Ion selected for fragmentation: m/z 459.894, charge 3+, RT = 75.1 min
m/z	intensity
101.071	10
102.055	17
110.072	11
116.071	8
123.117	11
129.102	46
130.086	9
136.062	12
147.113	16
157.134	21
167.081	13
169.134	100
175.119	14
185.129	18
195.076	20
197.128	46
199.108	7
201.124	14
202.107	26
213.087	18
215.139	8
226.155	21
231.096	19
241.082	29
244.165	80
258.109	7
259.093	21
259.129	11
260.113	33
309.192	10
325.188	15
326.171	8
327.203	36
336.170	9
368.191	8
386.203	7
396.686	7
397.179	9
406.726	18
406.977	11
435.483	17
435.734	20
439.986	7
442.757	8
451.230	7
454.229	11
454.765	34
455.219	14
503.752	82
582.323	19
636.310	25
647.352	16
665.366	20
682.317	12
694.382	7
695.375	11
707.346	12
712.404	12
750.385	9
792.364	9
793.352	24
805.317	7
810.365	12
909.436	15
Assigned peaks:
147.11,y1
244.17,y2
682.32,y5
909.44,y7
503.75,y8^2+
336.17,y8^3+
259.09,b2
129.10,y1-H2O
130.09,y1-NH3
226.16,y2-H2O
327.20,y3-H3PO4
712.40,y6-H3PO4
792.36,y6-H2O
793.35,y6-NH3
396.69,y6-H2O^2+
397.18,y6-NH3^2+
454.77,y8-H3PO4^2+
241.08,b2-H2O
102.06,a1
231.10,a2
325.19,PVQ internal
368.19,QEK-H2O internal
386.20,QEK internal
454.23,PVQE internal
582.32,PVQEK internal
101.07,imm. Q
Top hit: EEIPVQEKT(ph)PK
P(correct): 99%
Close rivals: none
Mods: phosphorylation on T9
Formula: C57H97N14O23P
Explained intensity: 48%
Species: Homo sapiens
Measured neutral mass: 1376.660 Da

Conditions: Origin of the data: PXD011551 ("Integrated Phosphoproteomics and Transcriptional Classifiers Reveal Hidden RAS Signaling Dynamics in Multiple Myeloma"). Material from Homo sapiens was analysed. Sample details: health: multiple myeloma; strain: MM.1S; extract: phosphopeptide enrichment (Fe3+-IMAC). Proteins were cut into peptides with trypsin. MS instrument: Q Exactive Plus | fragmentation: HCD.